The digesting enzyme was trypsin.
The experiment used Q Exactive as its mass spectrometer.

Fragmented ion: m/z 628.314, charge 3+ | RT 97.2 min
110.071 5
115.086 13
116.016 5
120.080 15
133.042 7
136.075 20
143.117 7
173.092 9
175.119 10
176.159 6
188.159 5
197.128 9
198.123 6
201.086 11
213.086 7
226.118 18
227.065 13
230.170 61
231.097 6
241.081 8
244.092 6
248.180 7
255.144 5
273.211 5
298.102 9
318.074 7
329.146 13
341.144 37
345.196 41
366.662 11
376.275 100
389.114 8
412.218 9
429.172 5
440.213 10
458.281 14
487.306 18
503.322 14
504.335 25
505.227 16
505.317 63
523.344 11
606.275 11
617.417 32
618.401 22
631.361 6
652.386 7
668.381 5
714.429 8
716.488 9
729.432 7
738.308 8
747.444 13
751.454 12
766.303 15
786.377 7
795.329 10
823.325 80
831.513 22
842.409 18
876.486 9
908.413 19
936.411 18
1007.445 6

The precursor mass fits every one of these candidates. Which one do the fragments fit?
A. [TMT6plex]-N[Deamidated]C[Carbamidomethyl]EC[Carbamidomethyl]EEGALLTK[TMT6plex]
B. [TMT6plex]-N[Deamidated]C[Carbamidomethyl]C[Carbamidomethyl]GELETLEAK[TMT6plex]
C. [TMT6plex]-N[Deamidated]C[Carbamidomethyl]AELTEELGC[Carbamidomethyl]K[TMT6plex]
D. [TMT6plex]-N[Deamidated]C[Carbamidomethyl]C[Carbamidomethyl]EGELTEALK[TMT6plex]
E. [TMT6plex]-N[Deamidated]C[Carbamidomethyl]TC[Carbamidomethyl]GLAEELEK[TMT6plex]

Choose E, [TMT6plex]-N[Deamidated]C[Carbamidomethyl]TC[Carbamidomethyl]GLAEELEK[TMT6plex]. Matched b and y ions by option: 3 for A, 3 for B, 3 for C, 3 for D and 12 for E.

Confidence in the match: 99%
Peak labels: 376.275 [y1] | 823.325 [b5] | 505.317 [y2] | 230.170 [cleaved tag] | 345.196 [b1] | 618.401 [y3] | 908.413 [a6] | 936.411 [b6] | 487.306 [y2-18] | 505.227 [b2] | 766.303 [b4] | 747.444 [y4] | 201.086 [int. AE] | 606.275 [b3] | 795.329 [a5] | 876.486 [y5] | 173.092 [int. AE-28] | 738.308 [a4] | 133.042 [immonium C(cam)] | 729.432 [y4-18] | 1007.445 [b7]